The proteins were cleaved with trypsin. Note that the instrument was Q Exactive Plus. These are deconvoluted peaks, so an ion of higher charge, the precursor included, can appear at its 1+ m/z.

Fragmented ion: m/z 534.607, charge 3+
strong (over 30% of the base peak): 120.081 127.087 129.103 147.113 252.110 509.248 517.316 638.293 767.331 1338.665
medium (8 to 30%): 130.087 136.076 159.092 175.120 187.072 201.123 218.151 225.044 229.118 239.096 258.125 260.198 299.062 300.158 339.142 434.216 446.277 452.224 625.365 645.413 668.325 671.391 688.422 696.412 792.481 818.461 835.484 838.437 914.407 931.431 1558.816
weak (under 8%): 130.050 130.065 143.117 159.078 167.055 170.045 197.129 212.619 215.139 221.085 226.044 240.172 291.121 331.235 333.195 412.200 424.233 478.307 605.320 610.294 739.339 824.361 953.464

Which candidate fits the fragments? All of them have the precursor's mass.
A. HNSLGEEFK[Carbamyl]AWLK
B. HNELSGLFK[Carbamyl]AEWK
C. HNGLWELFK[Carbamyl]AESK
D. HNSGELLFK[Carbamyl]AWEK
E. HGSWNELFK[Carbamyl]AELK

Answer: A (HNSLGEEFK[Carbamyl]AWLK). The b and y ions that match come to 13 for A, 4 for B, 4 for C, 4 for D and 4 for E.

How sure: 90%
Fragment annotation: y1 = 147.113, y2 = 260.198, y3 = 446.277, y4 = 517.316, y5 = 688.422, y6 = 835.484, b2 = 252.110, b3 = 339.142, b4 = 452.224, b5 = 509.248, b6 = 638.293, b7 = 767.331, b8 = 914.407, y1-H2O = 129.103, y1-NH3 = 130.087, y5-NH3 = 671.391, y6-NH3 = 818.461, b4-H2O = 434.216, a4 = 424.233, a6 = 610.294, a7 = 739.339, internal GE-CO = 159.078, internal GE = 187.072, internal SL = 201.123, internal AW = 258.125, internal LGE = 300.158, Imm-F = 120.081, Imm-W = 159.092